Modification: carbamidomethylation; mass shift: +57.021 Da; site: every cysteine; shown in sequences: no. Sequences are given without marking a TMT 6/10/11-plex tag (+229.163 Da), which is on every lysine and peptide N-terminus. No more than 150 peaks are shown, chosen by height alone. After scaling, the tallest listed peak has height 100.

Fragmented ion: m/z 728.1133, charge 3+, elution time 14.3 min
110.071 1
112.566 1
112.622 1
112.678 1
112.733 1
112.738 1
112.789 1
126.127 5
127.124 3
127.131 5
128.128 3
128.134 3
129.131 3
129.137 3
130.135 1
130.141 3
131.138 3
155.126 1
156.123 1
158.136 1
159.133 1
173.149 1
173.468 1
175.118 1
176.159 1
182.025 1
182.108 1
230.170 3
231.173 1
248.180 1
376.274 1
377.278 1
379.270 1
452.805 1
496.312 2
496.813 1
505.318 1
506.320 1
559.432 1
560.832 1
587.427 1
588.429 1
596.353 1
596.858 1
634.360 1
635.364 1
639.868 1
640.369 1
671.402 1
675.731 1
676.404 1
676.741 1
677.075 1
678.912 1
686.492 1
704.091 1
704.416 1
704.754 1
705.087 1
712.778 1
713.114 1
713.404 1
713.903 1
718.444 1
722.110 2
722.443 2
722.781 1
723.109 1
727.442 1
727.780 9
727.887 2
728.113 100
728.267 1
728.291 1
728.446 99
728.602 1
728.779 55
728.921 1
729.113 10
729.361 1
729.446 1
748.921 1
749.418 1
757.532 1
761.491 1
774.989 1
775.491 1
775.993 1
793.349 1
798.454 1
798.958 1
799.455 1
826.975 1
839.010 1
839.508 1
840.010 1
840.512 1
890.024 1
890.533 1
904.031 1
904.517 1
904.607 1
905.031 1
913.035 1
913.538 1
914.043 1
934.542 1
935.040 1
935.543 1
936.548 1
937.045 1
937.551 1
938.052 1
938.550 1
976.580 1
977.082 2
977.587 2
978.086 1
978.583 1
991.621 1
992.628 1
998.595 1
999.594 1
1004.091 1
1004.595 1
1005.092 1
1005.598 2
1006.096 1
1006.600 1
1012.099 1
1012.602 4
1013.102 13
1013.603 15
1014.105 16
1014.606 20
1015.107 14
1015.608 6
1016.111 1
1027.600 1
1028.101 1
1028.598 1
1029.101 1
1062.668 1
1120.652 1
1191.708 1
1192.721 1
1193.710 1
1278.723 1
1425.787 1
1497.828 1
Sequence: KVAFSAEKEEK
Confidence: near certain
Precursor error: +0.0 ppm; Explained intensity: 70%; Bonds covered: 9 of 10; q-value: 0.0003; From protein: Putative VAMP-associated protein (CTHT_0063680, G0SEG6); Residues the ladder does not order: S5-A6
Ion assignments: 376.274 y1 +K, 505.318 y2 +E, 634.360 y3 +E, 1120.652 y5 +EK, 560.832 y5(2+), 1278.723 y7 +SA, 639.868 y7(2+), 1425.787 y8 +F, 713.404 y8(2+), 748.921 y9(2+) +A, 798.454 y10(2+) +V, 587.427 b1 +K, 686.492 b2 +V, 757.532 b3 +A, 379.270 b3(2+), 904.607 b4 +F, 452.805 b4(2+), 1062.668 b6 +SA, 1191.708 b7 +E, 596.353 b7(2+), 774.989 b8(2+) +K, 839.508 b9(2+) +E, 904.031 b10(2+) +E, 559.432 a1, 722.110 p-H2O(3+), 728.113 p(3+), 230.170 cleaved tag, 126.127 reporter ion, 127.124 reporter ion, 127.131 reporter ion, 128.128 reporter ion, 128.134 reporter ion, 129.131 reporter ion, 129.137 reporter ion, 130.135 reporter ion, 130.141 reporter ion, 131.138 reporter ion, 231.173 cleaved tag M+1, 377.278 y1 M+1, 506.320 y2 M+1, 588.429 b1 M+1, 596.858 b7(2+) M+1, 635.364 y3 M+1, 640.369 y7(2+) M+1, 713.903 y8(2+) M+1, 722.443 p-H2O(3+) M+1, 722.781 p-H2O(3+) M+2, 723.109 p-H2O(3+) M+3, 728.446 p(3+) M+1, 728.779 p(3+) M+2, 729.113 p(3+) M+3, 749.418 y9(2+) M+1, 775.491 b8(2+) M+1, 775.993 b8(2+) M+2, 798.958 y10(2+) M+1, 799.455 y10(2+) M+2, 840.010 b9(2+) M+1, 840.512 b9(2+) M+2, 1192.721 b7 M+1

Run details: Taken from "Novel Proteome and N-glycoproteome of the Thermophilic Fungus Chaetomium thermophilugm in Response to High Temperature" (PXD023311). Sampled organism(s): Thermochaetoides thermophila. Conditions of this sample: strain: CGMCC 3.17990; material: mycelium; medium: CCM medium; time: 3 days growth; temperature: 30, 50 and 55 °C mixed in one TMT set; fraction: 8. Protein cleavage by trypsin. Spectra from Q Exactive Plus, fragmentation method HCD.